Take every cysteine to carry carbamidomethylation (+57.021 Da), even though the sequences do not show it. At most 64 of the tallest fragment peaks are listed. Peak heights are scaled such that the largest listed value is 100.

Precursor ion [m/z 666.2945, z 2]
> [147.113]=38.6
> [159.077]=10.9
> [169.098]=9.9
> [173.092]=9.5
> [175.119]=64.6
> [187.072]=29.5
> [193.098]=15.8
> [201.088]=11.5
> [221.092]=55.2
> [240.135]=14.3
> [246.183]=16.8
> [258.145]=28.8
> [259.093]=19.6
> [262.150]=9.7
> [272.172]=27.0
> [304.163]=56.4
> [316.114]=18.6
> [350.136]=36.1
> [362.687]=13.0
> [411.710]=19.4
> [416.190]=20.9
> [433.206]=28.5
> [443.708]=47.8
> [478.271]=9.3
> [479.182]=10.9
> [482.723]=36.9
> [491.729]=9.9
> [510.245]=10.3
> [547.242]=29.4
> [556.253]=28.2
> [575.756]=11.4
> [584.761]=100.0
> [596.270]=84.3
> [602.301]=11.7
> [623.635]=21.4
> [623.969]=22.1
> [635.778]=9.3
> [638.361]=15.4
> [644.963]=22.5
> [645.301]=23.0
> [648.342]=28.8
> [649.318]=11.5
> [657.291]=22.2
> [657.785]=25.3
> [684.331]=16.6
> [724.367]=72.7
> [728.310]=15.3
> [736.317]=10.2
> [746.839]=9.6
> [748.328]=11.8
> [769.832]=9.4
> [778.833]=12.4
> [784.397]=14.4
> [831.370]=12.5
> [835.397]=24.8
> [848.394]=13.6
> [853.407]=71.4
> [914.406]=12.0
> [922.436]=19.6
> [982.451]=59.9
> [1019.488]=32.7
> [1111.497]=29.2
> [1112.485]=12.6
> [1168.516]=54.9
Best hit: YGEEEKYEER
How sure: 99%
Not ruled out: none found
Modifications: none; Elemental formula: C57H82N14O23; Error: +5.0 ppm; Intensity explained: 65%; Bonds covered: 9 of 9; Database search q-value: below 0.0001; Taxon: Bombyx mori; Precursor neutral mass: 1330.574 Da
Fragment matches: internal GE-CO = 159.077, y1 = 175.119, internal GE = 187.072, a2 = 193.098, b2 = 221.092, internal EK-H2O = 240.135, internal EK = 258.145, internal EE = 259.093, y2 = 304.163, internal GEE = 316.114, b3 = 350.136, y5(2+) = 362.687, y3 = 433.206, b4 = 479.182, y7-H2O(2+) = 482.723, y7(2+) = 491.729, y8-H2O(2+) = 547.242, y8(2+) = 556.253, y9-H2O(2+) = 575.756, y9(2+) = 584.761, y4 = 596.270, precursor-H2O(2+) = 657.291, precursor-NH3(2+) = 657.785, y5 = 724.367, b6 = 736.317, y6-H2O = 835.397, y6 = 853.407, y7 = 982.451, y8 = 1111.497, y9 = 1168.516

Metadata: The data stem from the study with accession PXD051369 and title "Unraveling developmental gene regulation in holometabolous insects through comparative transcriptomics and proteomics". Species of origin: Bombyx mori. Sample details: material: whole animal; time: pupa, day 3 post-pupation; stage: pupa. The proteins were cleaved with trypsin. Spectra were recorded on Orbitrap Exploris 480 using HCD fragmentation.